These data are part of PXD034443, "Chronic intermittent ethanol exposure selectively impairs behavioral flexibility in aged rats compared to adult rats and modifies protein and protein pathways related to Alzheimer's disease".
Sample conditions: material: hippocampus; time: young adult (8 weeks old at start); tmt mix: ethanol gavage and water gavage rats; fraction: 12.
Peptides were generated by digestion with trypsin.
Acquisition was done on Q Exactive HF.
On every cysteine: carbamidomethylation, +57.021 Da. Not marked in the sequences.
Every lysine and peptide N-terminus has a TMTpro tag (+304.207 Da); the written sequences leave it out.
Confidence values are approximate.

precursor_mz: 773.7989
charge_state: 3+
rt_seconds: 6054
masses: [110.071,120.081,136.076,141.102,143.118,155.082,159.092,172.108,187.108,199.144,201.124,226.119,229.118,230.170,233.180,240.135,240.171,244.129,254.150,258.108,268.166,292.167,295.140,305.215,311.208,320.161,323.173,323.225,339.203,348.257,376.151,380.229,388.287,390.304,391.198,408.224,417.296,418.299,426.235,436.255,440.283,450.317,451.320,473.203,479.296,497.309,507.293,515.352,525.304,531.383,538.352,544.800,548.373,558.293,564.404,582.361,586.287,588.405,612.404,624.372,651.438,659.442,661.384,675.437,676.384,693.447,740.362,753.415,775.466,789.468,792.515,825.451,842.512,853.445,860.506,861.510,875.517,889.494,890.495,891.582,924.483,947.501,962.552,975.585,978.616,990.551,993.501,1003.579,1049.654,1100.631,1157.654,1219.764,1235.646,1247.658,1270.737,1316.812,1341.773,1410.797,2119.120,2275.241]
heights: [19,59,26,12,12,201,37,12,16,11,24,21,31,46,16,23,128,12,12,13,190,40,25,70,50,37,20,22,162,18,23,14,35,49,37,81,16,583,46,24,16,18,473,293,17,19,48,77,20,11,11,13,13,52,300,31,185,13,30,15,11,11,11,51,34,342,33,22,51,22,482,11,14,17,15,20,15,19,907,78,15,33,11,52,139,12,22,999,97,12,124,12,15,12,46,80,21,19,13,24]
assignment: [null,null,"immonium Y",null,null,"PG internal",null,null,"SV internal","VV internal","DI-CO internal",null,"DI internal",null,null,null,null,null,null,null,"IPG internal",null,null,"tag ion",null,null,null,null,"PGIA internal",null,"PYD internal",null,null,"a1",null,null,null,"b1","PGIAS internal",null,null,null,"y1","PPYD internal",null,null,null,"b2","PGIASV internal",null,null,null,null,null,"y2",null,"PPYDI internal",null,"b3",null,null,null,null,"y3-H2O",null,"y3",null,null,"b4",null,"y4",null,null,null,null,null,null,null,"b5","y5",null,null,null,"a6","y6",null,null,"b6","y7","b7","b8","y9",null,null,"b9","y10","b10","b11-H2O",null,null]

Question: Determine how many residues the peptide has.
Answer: It contains 16 residues.

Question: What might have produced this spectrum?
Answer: LPPYDIPGIASVVELK (0.99)